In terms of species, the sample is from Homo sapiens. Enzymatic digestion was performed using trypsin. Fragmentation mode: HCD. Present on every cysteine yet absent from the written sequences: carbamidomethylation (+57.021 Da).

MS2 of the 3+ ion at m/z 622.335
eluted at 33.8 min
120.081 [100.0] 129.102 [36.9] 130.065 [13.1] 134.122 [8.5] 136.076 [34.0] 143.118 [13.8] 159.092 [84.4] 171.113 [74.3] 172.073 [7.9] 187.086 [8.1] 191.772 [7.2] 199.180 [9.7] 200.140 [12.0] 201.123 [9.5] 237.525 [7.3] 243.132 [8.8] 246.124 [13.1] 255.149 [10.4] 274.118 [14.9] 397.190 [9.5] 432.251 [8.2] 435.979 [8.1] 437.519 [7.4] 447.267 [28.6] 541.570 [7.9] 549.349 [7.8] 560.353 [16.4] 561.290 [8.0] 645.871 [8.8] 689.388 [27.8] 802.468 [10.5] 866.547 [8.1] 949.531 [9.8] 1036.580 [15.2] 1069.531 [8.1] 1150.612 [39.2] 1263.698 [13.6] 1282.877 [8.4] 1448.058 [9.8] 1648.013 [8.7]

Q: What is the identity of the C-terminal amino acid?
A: Lysine, symbol K.

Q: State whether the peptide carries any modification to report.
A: Negative.

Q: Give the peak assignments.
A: 120.081 F immonium, 159.092 W immonium, 171.113 b2, 1150.612 y10, 129.102 y1-H2O, 447.267 y4, 689.388 y6, 560.353 y5, 1036.580 y9, 274.118 internal-SW, 143.118 a2, 1263.698 y11, 246.124 internal-SW-CO, 802.468 y7, 949.531 y8, 201.123 internal-LS, 243.132 internal-LE

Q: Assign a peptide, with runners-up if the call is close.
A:
- LGASSWLNSFLELSGRK, 99%